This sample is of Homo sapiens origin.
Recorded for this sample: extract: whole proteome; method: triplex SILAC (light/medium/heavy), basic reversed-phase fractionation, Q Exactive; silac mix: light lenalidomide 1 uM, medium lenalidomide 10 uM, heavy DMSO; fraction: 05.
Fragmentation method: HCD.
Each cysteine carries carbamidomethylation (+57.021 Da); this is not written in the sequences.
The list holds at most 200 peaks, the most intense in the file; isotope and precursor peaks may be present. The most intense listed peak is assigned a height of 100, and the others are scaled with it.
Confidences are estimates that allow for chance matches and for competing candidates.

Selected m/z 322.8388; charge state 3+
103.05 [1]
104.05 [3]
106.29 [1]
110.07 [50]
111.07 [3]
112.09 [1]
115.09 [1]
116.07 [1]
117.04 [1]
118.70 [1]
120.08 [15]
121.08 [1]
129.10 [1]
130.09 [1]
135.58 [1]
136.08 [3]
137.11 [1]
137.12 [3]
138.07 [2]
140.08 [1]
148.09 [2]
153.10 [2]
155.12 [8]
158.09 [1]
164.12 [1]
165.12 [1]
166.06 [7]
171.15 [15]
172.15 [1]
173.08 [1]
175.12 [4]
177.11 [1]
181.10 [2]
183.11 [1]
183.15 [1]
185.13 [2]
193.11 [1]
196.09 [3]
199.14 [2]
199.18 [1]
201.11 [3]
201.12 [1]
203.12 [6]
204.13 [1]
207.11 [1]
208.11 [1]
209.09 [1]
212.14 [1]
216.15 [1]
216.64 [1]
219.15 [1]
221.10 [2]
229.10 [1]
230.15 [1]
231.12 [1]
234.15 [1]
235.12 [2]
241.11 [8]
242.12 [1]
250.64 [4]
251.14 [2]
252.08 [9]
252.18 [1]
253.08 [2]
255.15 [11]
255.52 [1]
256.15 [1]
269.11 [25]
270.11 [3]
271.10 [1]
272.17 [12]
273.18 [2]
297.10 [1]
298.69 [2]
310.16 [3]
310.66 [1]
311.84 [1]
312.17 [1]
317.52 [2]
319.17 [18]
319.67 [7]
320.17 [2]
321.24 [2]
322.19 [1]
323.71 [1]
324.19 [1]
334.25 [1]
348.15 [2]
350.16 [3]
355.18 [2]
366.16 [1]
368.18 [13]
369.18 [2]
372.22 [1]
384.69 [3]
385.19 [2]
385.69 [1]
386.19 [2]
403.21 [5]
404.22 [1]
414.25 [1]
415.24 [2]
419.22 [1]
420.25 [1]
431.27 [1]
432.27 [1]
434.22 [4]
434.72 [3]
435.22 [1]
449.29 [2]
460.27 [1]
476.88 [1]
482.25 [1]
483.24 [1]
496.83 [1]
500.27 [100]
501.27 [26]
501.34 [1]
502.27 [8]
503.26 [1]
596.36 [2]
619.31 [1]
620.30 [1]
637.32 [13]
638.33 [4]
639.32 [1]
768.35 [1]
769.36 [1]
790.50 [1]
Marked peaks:
m/z 175.12: y1
m/z 272.17: y2
m/z 403.21: y3
m/z 500.27: y4
m/z 250.64: y4++
m/z 637.32: y5
m/z 319.17: y5++
m/z 384.69: y6++
m/z 434.22: y7++
m/z 199.14: b2
m/z 158.09: y1-NH3
m/z 255.15: y2-NH3
m/z 386.19: y3-NH3
m/z 483.24: y4-NH3
m/z 620.30: y5-NH3
m/z 312.17: b3-H2O
m/z 171.15: a2
m/z 201.11: int. PM-CO
m/z 203.12: int. VM-CO
m/z 229.10: int. PM
m/z 231.12: int. VM
m/z 235.12: int. HP
m/z 241.11: int. MH-CO
m/z 269.11: int. MH
m/z 366.16: int. MHP
m/z 368.18: int. VMH
m/z 104.05: imm M
m/z 110.07: imm H
m/z 112.09: imm R-NH3
m/z 111.07: imm H isotope
m/z 172.15: a2 isotope
m/z 204.13: int. VM-CO isotope
m/z 242.12: int. MH-CO isotope
m/z 251.14: y4++ isotope
m/z 256.15: y2-NH3 isotope
m/z 270.11: int. MH isotope
m/z 273.18: y2 isotope
m/z 319.67: y5++ isotope
m/z 320.17: y5++ 2nd isotope
m/z 369.18: int. VMH isotope
m/z 385.19: y6++ isotope
m/z 385.69: y6++ 2nd isotope
m/z 404.22: y3 isotope
m/z 434.72: y7++ isotope
m/z 435.22: y7++ 2nd isotope
m/z 501.27: y4 isotope
m/z 638.33: y5 isotope
Candidate: VVMHPMPR
Est. probability: 99%
Molecular formula: C42H71N13O9S2 | Theoretical neutral mass: 965.4939 Da | Mass error: +0.7 ppm | Intensity explained: 74% | Species: Homo sapiens | Residues whose order the peaks leave open: none